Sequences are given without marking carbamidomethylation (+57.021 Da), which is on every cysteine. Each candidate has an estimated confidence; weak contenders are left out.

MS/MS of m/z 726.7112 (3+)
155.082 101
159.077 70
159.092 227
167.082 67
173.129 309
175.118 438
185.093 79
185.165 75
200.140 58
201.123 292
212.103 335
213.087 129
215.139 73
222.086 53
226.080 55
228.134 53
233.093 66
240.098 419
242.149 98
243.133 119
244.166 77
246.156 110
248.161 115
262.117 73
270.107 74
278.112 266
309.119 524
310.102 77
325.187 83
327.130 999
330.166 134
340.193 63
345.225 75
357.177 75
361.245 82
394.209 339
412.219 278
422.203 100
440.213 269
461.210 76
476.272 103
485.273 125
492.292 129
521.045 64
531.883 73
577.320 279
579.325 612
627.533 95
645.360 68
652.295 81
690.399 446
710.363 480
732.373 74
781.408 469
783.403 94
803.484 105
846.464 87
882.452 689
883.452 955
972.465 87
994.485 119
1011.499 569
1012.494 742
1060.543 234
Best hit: (-17.03)-QVALTSKQQSLETAMSFVAR
Conf.: 90%
Mods: cyclisation to pyroglutamate on the N-terminus
Theoretical neutral mass: 2177.1151 Da
From protein: Collagen alpha-3(VI) chain (COL6A3, P12111)
Location: 2477-2496
Precursor neutral mass: 2177.112 Da
Residues whose order the peaks leave open: Q1-L11
Matched peaks: {"y16-H2O^2": 883.452, "y8": 882.452, "y5": 579.325, "y9": 1011.499, "y6": 710.363, "y7": 781.408, "y1": 175.118, "SLE internal": 330.166, "y4": 492.292, "y2": 246.156, "y3": 345.225}

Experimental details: Species of origin: Homo sapiens. Sample details: material: colon mucosa biopsy; clinical group: rheumatoid arthritis, gastrointestinal healthy; method: label-free LC-MS/MS, Q Exactive Plus, positive DDA. These are HCD spectra.